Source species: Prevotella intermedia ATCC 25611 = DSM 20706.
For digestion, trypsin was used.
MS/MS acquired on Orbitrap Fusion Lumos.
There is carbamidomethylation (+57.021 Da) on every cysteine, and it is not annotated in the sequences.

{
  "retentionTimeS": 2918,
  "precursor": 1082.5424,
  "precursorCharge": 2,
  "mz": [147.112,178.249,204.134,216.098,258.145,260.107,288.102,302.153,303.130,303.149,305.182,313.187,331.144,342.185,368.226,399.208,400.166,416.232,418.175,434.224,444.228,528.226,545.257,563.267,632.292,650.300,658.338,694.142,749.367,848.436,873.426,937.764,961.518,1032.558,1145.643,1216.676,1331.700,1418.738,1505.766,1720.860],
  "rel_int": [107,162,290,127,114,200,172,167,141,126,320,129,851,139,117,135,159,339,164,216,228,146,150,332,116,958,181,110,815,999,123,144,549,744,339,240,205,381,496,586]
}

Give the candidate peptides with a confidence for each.
AAMGISQSSDALAIVVSEETGK
Reliability: secure

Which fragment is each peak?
[(848.44, "y8"), (650.30, "y6"), (331.14, "b4"), (749.37, "y7"), (1032.56, "y10"), (1720.86, "y17"), (961.52, "y9"), (1505.77, "y15"), (1418.74, "y14"), (1145.64, "y11"), (416.23, "a5"), (563.27, "y5"), (305.18, "y3"), (204.13, "y2"), (1216.68, "y12"), (444.23, "b5"), (434.22, "y4"), (1331.70, "y13"), (260.11, "internal AMG"), (302.15, "internal MGI"), (545.26, "y5-H2O"), (303.13, "internal SQS"), (216.10, "internal SQ"), (303.15, "a4"), (632.29, "y6-H2O"), (258.15, "internal GIS"), (147.11, "y1")]

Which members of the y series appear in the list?
y1, y2, y3, y4, y5, y6, y7, y8, y9, y10, y11, y12, y13, y14, y15 and y17.